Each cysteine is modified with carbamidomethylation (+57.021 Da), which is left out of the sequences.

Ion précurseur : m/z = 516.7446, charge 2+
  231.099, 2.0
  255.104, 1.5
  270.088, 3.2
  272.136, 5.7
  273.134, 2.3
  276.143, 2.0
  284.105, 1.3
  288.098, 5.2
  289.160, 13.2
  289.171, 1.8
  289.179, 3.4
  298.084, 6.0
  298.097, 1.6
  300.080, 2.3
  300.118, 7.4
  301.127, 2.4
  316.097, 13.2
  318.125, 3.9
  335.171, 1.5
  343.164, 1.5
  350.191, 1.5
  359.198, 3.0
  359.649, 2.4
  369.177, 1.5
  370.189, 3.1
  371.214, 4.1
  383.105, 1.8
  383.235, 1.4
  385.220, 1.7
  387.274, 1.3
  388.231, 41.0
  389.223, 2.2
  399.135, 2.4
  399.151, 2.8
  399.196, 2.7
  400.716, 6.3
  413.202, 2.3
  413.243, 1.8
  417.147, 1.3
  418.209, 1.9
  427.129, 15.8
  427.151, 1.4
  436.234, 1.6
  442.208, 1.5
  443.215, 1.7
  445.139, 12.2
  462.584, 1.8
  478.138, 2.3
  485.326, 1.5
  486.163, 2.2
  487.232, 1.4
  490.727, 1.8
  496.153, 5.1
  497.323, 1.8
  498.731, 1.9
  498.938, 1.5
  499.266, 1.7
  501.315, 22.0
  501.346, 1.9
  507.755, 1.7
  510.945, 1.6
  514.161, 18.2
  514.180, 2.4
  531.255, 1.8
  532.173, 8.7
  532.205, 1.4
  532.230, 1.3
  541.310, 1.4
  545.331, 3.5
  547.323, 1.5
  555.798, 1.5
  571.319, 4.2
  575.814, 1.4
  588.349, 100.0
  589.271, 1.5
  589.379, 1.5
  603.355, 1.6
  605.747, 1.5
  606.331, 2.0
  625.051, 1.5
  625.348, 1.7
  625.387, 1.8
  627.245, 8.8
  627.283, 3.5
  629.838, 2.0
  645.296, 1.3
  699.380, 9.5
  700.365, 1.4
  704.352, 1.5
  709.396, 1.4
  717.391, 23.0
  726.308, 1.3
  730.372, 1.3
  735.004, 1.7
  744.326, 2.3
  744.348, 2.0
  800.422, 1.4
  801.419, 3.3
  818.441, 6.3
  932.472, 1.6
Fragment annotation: 289.16 [y3+ +GGR], 388.23 [y4+ +V], 501.32 [y5+ +L], 588.35 [y6+ +S], 717.39 [y7+ +E], 359.20 [y7++], 316.10 [b3+ +M[Oxidation]GQ[Ammonia-loss]], 445.14 [b4+ +E], 532.17 [b5+ +S], 744.33 [b7+ +LV], 272.14 [y3-NH3+], 571.32 [y6-NH3+], 699.38 [y7-H2O+], 700.37 [y7-NH3+], 350.19 [y7-H2O++], 298.08 [b3-H2O+], 427.13 [b4-H2O+], 514.16 [b5-H2O+], 627.25 [b6-H2O+], 726.31 [b7-H2O+], 288.10 [a3+], 417.15 [a4+]
First choice: M[Oxidation]GQ[Ammonia-loss]ESLVGGR (very weak)
Measured neutral mass: 1031.475 Da

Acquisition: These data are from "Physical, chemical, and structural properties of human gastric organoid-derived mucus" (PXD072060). Species in the dataset: Homo sapiens and Sus scrofa domesticus. Proteins were digested with trypsin. The instrument in this experiment was Bruker Daltonics timsTOF series.